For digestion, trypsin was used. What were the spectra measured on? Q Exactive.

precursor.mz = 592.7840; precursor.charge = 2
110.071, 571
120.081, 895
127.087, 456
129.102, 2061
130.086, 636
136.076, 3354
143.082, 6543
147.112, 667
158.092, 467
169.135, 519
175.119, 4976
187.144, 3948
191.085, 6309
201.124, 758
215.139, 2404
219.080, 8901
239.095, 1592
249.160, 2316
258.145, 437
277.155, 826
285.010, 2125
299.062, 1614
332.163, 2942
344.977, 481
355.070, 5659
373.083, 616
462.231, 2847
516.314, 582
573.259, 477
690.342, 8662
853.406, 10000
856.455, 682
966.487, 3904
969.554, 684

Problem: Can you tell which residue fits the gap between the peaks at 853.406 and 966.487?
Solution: That is a gap of 113.081, so it matches leucine or isoleucine (L/I) (residue mass 113.084).

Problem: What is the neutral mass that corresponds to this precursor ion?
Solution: The value is 1183.553 Da, the product of (m/z − 1.00728) and 2.

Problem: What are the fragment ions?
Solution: y(1) +R (175.119), y(4) +TAD (462.231), y(6) +VE (690.342), y(7) +Y (853.406), y(8) +L (966.487), b(2) +SM (219.080), b(3) +L (332.163), y(1)-NH3 (158.092), y(5)-H2O (573.259), a(2) (191.085), internal LY-CO (249.160), internal LY (277.155), Imm-Y (136.076)

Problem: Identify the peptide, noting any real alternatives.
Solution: SMLYVETADR
Reliability: confident
Competing matches: n/a

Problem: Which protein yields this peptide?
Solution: ACT domain-containing protein ACR (LOC101267668, A0A3Q7IPW3), residues 213 to 222.